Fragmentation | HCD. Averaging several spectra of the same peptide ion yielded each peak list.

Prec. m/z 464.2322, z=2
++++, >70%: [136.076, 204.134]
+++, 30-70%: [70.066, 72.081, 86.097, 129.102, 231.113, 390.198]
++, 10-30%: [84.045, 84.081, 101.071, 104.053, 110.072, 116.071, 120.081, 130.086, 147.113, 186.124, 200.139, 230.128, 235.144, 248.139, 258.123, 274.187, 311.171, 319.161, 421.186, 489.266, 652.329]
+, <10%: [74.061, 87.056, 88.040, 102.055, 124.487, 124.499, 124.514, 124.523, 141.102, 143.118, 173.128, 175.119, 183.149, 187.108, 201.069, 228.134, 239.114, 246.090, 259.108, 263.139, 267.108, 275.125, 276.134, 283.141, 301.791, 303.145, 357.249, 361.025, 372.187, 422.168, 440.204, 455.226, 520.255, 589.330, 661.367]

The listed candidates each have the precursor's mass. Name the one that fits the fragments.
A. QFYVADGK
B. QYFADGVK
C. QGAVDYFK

Option A: QFYVADGK. Matches (b and y ions) = 7 for A, 2 for B and 1 for C.

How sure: 99%
Interpreted peaks: imm. Y at 136.076 | y(2) at 204.134 | y(4) at 390.198 | imm. V at 72.081 | y(1)-H2O at 129.102 | imm. F at 120.081 | y(5) at 489.266 | imm. K-NH3 at 84.081 | y(3) at 319.161 | b(2)-H2O at 258.123 | y(1) at 147.113 | a(2) at 248.139 | int(YV-CO) at 235.144 | imm. Q-NH3 at 84.045 | a(1) at 101.071 | y(1)-NH3 at 130.086 | b(3)-H2O at 421.186 | y(2)-H2O at 186.124 | y(6) at 652.329 | imm. D at 88.040 | parent-H2O++ at 455.226 | int(YV) at 263.139 | y(4)-H2O at 372.187 | y(2)-NH3 at 187.108 | b(3)-NH3 at 422.168 | b(4)-H2O at 520.255 | b(2)-NH3 at 259.108 | b(2) at 276.134